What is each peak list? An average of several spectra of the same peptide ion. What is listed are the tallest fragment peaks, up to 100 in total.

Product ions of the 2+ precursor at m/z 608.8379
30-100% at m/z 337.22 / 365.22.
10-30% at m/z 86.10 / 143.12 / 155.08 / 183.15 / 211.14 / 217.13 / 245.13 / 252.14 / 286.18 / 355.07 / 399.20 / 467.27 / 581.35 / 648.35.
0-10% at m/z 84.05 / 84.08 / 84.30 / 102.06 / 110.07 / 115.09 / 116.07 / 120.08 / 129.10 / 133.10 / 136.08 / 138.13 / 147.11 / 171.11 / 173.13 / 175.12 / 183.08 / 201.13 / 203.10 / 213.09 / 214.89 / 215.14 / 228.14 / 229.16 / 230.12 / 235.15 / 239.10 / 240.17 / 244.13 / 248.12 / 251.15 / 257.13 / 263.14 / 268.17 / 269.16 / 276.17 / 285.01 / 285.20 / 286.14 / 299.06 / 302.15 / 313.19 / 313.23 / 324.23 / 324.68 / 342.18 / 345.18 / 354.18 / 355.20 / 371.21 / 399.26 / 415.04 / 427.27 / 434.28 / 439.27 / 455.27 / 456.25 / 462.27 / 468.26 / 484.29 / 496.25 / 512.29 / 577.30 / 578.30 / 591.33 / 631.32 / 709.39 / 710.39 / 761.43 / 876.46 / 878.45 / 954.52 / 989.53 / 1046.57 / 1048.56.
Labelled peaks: imm. Q-NH3 84.05 | imm. L/I 86.10 | imm. F 120.08 | a2 143.12 | b2 171.11 | y1 175.12 | b3 228.14 | y2 276.17 | y5^2 324.68 | b5 456.25 | y5 648.35 | y6 761.43 | y7 876.46 | y9 1046.57
Rank 1: AVGLDLPFQTR
Match confidence: firm
Modified residues: none | Calculated monoisotopic mass: 1215.6612 Da | Bond coverage: 7 of 10 | Order not shown by the fragments: A1-V2, P7-Q9

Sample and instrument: Sampled organism(s): Escherichia coli. Ion dissociation was performed by HCD.